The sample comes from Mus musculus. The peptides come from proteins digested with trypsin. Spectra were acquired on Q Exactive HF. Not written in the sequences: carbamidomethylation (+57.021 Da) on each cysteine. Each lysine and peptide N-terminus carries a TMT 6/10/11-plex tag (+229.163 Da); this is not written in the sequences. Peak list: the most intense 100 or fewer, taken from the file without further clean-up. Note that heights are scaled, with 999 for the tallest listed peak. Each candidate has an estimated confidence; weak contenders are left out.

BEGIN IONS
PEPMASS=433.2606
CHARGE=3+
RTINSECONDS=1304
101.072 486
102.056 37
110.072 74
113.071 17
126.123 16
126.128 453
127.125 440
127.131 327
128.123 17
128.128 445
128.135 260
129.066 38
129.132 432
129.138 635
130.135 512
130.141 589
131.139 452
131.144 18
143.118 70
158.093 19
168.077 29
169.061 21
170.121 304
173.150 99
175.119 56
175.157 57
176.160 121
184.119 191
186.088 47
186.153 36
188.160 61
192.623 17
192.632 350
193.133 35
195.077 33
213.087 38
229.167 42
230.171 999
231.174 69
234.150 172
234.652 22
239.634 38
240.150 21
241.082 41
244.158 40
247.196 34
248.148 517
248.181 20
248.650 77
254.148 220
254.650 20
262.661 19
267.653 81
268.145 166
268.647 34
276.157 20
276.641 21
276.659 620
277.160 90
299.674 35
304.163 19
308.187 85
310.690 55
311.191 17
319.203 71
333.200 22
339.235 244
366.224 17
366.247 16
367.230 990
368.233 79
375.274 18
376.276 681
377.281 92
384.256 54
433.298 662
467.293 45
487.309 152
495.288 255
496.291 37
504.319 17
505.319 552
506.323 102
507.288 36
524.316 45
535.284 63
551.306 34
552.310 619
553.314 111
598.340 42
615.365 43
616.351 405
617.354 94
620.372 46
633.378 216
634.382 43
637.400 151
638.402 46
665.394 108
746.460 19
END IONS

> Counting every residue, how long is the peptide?
7 residues.

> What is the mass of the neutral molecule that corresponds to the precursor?
1296.760 Da, i.e. (m/z − 1.00728) × 3.

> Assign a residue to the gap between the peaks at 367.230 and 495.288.
A difference of 128.058 is observed; it matches glutamine (Q), residue mass 128.059.

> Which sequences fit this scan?
HQGLQEK, 99%

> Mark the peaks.
376.276 y1, 505.319 y2, 633.378 y3, 746.460 y4, 367.230 b1, 184.119 b1^2, 495.288 b2, 248.148 b2^2, 552.310 b3, 276.659 b3^2, 665.394 b4, 333.200 b4^2, 487.309 y2-18, 244.158 y2-18^2, 615.365 y3-18, 616.351 y3-17, 308.187 y3-18^2, 239.634 b2-17^2, 535.284 b3-17, 267.653 b3-18^2, 268.145 b3-17^2, 339.235 a1, 467.293 a2, 524.316 a3, 637.400 a4, 158.093 int. QG-28, 186.088 int. QG, 101.072 immonium Q, 102.056 immonium E, 110.072 immonium H, 230.171 cleaved tag, 126.123 tag reporter, 126.128 tag reporter, 127.125 tag reporter, 127.131 tag reporter, 128.123 tag reporter, 128.128 tag reporter, 128.135 tag reporter, 129.132 tag reporter, 129.138 tag reporter, 130.135 tag reporter, 130.141 tag reporter, 131.139 tag reporter, 131.144 tag reporter, 231.174 cleaved tag isotope, 248.650 b2^2 isotope, 268.647 b3-17^2 isotope, 277.160 b3^2 isotope, 368.233 b1 isotope, 377.281 y1 isotope, 496.291 b2 isotope, 506.323 y2 isotope, 553.314 b3 isotope, 617.354 y3-17 isotope, 634.382 y3 isotope, 638.402 a4 isotope

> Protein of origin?
Vesicle transport protein USE1 (Use1, Q9CQ56), residues 176 to 182.